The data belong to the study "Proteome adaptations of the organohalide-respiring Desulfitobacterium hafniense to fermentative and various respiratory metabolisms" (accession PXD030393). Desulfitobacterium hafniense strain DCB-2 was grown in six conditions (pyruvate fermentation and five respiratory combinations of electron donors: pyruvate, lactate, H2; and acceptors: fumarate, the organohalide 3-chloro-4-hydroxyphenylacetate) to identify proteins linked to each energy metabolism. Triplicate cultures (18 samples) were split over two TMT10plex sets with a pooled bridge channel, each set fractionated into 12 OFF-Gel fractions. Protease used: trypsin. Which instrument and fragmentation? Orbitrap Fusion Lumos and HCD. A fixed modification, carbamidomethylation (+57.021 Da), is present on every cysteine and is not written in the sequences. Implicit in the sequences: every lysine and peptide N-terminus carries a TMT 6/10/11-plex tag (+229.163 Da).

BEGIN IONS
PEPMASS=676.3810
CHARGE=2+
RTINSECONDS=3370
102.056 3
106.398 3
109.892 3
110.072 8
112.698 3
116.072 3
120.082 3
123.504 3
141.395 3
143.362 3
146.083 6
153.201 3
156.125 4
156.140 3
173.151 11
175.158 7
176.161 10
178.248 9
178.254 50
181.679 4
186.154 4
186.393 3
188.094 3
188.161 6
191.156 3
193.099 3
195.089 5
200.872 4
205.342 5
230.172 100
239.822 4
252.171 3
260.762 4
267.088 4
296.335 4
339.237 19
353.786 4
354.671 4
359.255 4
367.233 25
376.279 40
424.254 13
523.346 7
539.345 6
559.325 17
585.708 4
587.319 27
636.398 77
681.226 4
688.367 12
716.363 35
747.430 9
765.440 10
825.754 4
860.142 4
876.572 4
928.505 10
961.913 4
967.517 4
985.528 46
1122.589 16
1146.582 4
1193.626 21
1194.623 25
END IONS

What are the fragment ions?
[(376.279, "y1 +K"), (539.345, "y2 +Y"), (636.398, "y3 +P"), (765.440, "y4 +E"), (928.505, "y5 +Y"), (985.528, "y6 +G"), (367.233, "b1 +H"), (424.254, "b2 +G"), (587.319, "b3 +Y"), (716.363, "b4 +E"), (359.255, "y1-NH3"), (747.430, "y4-H2O"), (967.517, "y6-H2O"), (339.237, "a1"), (559.325, "a3"), (688.367, "a4"), (102.056, "immonium E"), (110.072, "immonium H"), (230.172, "cleaved tag")]

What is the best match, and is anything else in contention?
HGYEPYK
Match probability: 99%

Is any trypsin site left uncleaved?
Zero missed sites.